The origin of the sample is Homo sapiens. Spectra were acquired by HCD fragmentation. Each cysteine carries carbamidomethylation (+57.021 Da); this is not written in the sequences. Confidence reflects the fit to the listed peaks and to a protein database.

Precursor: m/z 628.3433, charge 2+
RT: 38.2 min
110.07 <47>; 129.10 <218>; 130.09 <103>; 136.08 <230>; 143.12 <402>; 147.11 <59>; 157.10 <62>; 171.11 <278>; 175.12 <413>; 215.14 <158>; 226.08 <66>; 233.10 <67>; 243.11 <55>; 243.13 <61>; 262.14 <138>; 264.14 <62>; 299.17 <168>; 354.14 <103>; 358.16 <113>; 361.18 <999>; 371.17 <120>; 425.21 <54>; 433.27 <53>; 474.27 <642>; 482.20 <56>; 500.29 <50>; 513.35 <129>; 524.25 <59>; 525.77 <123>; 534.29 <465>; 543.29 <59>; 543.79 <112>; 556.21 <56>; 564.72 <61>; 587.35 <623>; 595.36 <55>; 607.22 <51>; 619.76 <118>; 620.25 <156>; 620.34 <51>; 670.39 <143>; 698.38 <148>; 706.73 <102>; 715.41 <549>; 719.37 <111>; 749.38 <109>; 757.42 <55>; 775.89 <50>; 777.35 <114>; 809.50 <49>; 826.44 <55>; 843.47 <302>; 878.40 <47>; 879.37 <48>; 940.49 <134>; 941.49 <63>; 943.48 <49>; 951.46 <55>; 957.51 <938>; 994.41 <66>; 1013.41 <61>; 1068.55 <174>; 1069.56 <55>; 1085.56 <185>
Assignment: GLQNQQLLGER
Estimated confidence: high
Runners-up: none
Monoisotopic mass: 1254.6680 Da; Cleavages seen: 8 of 10; Taxon: Homo sapiens; Residues the ladder does not order: G1-L2, G9-E10
Peaks accounted for: 143.12 is a2 | 171.11 is b2 | 175.12 is y1 | 243.11 is internal QN | 299.17 is b3 | 361.18 is y3 | 371.17 is internal QNQ | 474.27 is y4 | 524.25 is b5-NH3 | 534.29 is y9-H2O^2 | 543.29 is y9^2 | 587.35 is y5 | 698.38 is y6-NH3 | 715.41 is y6 | 826.44 is y7-NH3 | 843.47 is y7 | 957.51 is y8 | 1068.55 is y9-NH3 | 1085.56 is y9